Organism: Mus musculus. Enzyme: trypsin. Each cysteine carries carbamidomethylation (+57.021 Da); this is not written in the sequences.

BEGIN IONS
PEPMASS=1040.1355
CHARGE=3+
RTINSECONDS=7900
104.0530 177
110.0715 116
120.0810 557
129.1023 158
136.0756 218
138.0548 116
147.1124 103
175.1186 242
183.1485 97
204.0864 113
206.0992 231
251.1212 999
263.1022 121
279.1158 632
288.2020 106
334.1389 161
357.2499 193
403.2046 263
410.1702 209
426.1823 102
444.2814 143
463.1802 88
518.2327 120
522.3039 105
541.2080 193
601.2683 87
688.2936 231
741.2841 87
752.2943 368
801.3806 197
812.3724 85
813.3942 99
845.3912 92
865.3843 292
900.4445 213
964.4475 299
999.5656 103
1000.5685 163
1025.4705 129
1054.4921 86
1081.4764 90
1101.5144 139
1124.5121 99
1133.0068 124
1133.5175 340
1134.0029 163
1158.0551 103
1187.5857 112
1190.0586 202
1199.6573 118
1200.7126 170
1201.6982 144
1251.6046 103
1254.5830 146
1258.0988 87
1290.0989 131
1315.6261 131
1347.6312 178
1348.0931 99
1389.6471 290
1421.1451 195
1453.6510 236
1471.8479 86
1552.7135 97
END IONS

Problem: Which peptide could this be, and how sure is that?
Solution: MFFDAELSQMQTHVSDTSVVLSM[+15.9949]DNNR
Confidence: 99%

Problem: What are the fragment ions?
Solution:
a2: 251.1212
b2: 279.1158
Imm-F: 120.0810
y6: 752.2943
y10-17: 1133.5175
y8: 964.4475
y7: 865.3843
y13-64: 1389.6471
y3: 403.2046
y1: 175.1186
y13: 1453.6510
y6-64: 688.2936
y8-64: 900.4445
internal FFD: 410.1702
y7-64: 801.3806
b4: 541.2080
Imm-M: 104.0530
internal FDA: 334.1389
y18^2+: 1025.4705
y20^2+: 1133.0068
internal FD: 263.1022
y4: 518.2327
Imm-H: 110.0715
y11: 1251.6046
b3: 426.1823
y15-64^2+: 813.3942
y20-17^2+: 1124.5121
y14: 1552.7135
y15^2+: 845.3912
internal FDAE: 463.1802
y5-64: 601.2683
b6: 741.2841